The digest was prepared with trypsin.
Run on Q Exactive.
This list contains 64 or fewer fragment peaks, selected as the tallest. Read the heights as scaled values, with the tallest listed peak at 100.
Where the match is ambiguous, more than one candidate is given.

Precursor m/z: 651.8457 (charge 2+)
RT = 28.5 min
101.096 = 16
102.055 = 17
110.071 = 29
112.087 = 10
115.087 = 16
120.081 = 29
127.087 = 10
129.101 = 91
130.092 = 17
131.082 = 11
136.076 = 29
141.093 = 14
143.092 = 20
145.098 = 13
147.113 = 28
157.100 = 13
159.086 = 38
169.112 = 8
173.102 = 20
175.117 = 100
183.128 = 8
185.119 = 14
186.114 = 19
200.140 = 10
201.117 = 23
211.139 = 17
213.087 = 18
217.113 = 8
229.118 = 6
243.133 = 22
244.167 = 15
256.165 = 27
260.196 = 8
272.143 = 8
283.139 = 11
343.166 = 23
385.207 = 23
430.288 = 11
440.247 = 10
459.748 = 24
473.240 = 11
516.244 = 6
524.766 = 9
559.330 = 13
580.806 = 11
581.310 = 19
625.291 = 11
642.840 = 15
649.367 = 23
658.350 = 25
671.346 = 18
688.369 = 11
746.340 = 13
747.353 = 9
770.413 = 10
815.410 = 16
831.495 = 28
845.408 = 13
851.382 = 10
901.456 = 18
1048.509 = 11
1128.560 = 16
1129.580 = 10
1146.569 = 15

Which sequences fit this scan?
AALEMVEEVRR
How sure: 99%
Lower-ranked matches: -

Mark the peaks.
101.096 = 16 [?]
102.055 = 17 [Imm-E]
110.071 = 29 [?]
112.087 = 10 [Imm-R-NH3]
115.087 = 16 [a2]
120.081 = 29 [?]
127.087 = 10 [?]
129.101 = 91 [?]
130.092 = 17 [?]
131.082 = 11 [?]
136.076 = 29 [?]
141.093 = 14 [?]
143.092 = 20 [?]
145.098 = 13 [?]
147.113 = 28 [?]
157.100 = 13 [?]
159.086 = 38 [?]
169.112 = 8 [?]
173.102 = 20 [?]
175.117 = 100 [y1]
183.128 = 8 [?]
185.119 = 14 [?]
186.114 = 19 [?]
200.140 = 10 [?]
201.117 = 23 [?]
211.139 = 17 [?]
213.087 = 18 [?]
217.113 = 8 [?]
229.118 = 6 [?]
243.133 = 22 [?]
244.167 = 15 [?]
256.165 = 27 [b3]
260.196 = 8 [?]
272.143 = 8 [?]
283.139 = 11 [?]
343.166 = 23 [?]
385.207 = 23 [b4]
430.288 = 11 [y3]
440.247 = 10 [?]
459.748 = 24 [y7++]
473.240 = 11 [LEMV internal]
516.244 = 6 [b5]
524.766 = 9 [?]
559.330 = 13 [y4]
580.806 = 11 [y9++]
581.310 = 19 [?]
625.291 = 11 [?]
642.840 = 15 [prec-H2O++]
649.367 = 23 [?]
658.350 = 25 [?]
671.346 = 18 [y5-NH3]
688.369 = 11 [y5]
746.340 = 13 [?]
747.353 = 9 [?]
770.413 = 10 [y6-NH3]
815.410 = 16 [?]
831.495 = 28 [?]
845.408 = 13 [?]
851.382 = 10 [?]
901.456 = 18 [y7-NH3]
1048.509 = 11 [?]
1128.560 = 16 [b10]
1129.580 = 10 [?]
1146.569 = 15 [?]

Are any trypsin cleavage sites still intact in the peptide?
1 found, after R10.

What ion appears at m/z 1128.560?
m/z 1128.560 corresponds to b10, i.e. the first 10 residues (AALEMVEEVR), charge 1+.

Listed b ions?
b3, b4, b5 and b10.

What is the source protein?
H(+)-exporting diphosphatase (GSMUA_32070.1, A0A804JYJ2, Musa acuminata), residues 601 to 611 (other genes whose proteins hold it: 1).